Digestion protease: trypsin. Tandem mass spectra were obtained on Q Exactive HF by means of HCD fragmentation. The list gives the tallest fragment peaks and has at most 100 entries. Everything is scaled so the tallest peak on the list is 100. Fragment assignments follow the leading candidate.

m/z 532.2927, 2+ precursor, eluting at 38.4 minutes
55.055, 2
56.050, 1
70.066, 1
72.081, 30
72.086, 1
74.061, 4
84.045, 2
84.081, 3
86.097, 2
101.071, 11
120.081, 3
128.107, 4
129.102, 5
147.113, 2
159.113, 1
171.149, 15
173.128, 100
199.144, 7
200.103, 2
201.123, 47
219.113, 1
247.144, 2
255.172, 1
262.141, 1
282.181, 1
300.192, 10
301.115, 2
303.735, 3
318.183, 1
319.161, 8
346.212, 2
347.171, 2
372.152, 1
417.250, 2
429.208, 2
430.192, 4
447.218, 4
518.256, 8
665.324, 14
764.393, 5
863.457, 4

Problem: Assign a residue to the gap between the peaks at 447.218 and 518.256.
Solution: That is a gap of 71.038, so it matches alanine (A) (residue mass 71.037).

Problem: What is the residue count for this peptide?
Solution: Peptide length = 10 residues.

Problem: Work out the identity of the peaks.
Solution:
- y1+ +K, 147.113
- y2+ +D, 262.141
- y3+ +G, 319.161
- y4+ +Q, 447.218
- y5+ +A, 518.256
- y6+ +F, 665.324
- y7+ +V, 764.393
- y8+ +V, 863.457
- b2+ +TV, 201.123
- b3+ +V, 300.192
- y1-H2O+, 129.102
- y4-H2O+, 429.208
- y4-NH3+, 430.192
- b3-H2O+, 282.181
- a1+, 74.061
- a2+, 173.128
- internal-VV-CO, 171.149
- internal-VV, 199.144
- internal-AQ, 200.103
- internal-FA, 219.113
- internal-VF, 247.144
- internal-QGD, 301.115
- internal-VFA, 318.183
- internal-VVF, 346.212
- internal-FAQ, 347.171
- internal-AQGD, 372.152
- internal-VVFA, 417.250
- Imm-V, 72.081
- Imm-Q-NH3, 84.045
- Imm-K-NH3, 84.081
- Imm-Q, 101.071
- Imm-F, 120.081

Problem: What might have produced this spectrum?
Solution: TVVVFAQGDK (0.99)

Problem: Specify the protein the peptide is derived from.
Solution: Large ribosomal subunit protein uL1 (rplA, A0A3F3H4S8), residues 75 to 84.

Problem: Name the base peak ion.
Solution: The signal at m/z 173.128 is annotated a2+: the first 2 residues (TV), charge 1+, minus CO.

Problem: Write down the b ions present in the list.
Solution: b2 and b3.